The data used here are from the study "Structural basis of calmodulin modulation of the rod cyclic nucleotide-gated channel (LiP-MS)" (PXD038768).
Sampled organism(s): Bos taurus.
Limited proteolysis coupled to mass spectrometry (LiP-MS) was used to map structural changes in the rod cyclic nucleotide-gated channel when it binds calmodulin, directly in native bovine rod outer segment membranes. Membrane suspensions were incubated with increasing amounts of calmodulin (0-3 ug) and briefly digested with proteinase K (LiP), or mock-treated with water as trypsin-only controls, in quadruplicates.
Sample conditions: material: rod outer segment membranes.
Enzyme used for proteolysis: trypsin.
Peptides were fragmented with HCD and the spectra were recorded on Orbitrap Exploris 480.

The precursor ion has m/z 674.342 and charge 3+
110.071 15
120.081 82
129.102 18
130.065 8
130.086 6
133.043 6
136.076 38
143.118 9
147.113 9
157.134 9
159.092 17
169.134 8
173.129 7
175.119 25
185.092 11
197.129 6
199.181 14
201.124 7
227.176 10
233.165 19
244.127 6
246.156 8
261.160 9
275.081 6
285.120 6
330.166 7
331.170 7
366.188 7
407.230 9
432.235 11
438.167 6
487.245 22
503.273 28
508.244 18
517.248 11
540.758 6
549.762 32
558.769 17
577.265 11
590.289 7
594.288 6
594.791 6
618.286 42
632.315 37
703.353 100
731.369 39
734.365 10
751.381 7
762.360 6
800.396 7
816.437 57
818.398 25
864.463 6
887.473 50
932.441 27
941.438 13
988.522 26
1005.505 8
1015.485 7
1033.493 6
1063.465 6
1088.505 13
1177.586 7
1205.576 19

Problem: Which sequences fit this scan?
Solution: RAVC[Carbamidomethyl]MLSNTTAIAEAWAR
Reliability: 99%

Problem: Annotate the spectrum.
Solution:
133.043,immonium C(cam)
159.092,immonium W
173.129,internal LS-CO
175.119,y1
201.124,internal LS
244.127,b4²⁺
246.156,y2
366.188,b6²⁺
432.235,y3
487.245,b4
503.273,y4
508.244,b9-H2O²⁺
517.248,b9²⁺
558.769,b10-H2O²⁺
590.289,a5
594.288,b11-H2O²⁺
594.791,b11-H2O²⁺ M+1
618.286,b5
632.315,y5
703.353,y6
731.369,b6
800.396,b7-H2O
816.437,y7
818.398,b7
887.473,y8
932.441,b8
988.522,y9
1015.485,b9-H2O
1033.493,b9
1177.586,a11
1205.576,b11

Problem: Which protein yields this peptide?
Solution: Tubulin alpha-1B chain (P81947), residues 373 to 390 (not unique: other genes encoding it, 10).